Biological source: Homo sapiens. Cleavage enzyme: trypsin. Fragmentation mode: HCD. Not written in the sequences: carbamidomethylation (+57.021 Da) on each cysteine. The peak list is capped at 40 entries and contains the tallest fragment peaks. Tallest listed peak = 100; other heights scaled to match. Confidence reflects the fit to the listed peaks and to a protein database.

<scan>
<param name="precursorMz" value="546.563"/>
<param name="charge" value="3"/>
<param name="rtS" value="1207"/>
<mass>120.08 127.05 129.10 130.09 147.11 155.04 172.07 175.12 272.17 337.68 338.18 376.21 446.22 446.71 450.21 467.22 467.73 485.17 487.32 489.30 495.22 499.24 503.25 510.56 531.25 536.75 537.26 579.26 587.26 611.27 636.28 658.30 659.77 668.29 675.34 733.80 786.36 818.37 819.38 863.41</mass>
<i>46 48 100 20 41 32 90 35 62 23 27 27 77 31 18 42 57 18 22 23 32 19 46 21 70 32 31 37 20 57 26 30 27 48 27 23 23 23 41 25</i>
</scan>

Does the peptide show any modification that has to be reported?
Yes, the peptide carries oxidation on M13.

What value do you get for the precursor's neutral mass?
With 1.00728 as the proton mass, (m/z − 1.00728) × 3 = 1636.667 Da.

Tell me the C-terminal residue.
Arginine, symbol R.

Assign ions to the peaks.
175.12: y1, 450.21: y3, 587.26: y4, 658.30: y5, 786.36: y6, 467.22: y7++, 531.25: y9++, 611.27: y10++, 668.29: y11++, 733.80: y12++, 172.07: b2, 579.26: y10-CH4SO++, 636.28: y11-CH4SO++, 659.77: y11-NH3++, 155.04: b2-NH3, 120.08: imm(F)

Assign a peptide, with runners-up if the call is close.
* GNMNCGAFQAHQM(ox)R	secure

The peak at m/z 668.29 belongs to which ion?
m/z 668.29 is due to y11++, that is, the last 11 residues (NCGAFQAHQMR), charge 2+.

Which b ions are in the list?
b2.